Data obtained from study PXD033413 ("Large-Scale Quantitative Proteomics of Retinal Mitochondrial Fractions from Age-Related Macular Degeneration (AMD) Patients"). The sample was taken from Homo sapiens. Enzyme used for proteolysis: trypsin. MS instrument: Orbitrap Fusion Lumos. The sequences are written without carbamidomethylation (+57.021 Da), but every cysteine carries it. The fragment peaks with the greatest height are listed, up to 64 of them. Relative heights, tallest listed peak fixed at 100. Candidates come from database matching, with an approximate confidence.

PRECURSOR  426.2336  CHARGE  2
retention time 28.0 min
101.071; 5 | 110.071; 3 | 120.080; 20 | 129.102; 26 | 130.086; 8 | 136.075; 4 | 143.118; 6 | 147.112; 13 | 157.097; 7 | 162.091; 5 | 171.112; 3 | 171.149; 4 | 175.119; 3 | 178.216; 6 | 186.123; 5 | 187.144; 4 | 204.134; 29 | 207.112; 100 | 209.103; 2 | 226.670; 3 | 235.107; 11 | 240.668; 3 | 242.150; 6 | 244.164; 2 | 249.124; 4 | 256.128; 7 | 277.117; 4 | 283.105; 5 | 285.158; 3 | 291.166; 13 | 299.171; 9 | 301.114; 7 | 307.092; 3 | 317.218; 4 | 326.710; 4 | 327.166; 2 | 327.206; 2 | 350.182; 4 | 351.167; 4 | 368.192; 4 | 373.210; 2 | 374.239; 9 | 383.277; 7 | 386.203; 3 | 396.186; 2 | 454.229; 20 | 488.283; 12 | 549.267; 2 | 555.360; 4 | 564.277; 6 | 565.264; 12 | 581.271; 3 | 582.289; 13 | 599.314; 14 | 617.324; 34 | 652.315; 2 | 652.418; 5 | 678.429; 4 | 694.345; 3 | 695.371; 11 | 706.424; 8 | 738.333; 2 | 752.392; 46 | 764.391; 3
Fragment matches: 147.112 y(1) +K | 204.134 y(2) +G | 291.166 y(3) +S | 454.229 y(4) +Y | 582.289 y(5) +Q | 695.371 y(6) +L | 752.392 y(7) +G | 157.097 b(2) +VG | 130.086 y(1)-NH3 | 186.123 y(2)-H2O | 564.277 y(5)-H2O | 565.264 y(5)-NH3 | 129.102 a(2) | 299.171 int GLQ | 101.071 imm(Q) | 136.075 imm(Y)
Candidates, best first:
* VGLQYSGK, probability 0.99
Formula: C38H62N10O12
Mass error: -2.6 ppm
Share of listed intensity explained: 38%
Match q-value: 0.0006
Observed mass: 850.453 Da
Residues whose order the peaks leave open: none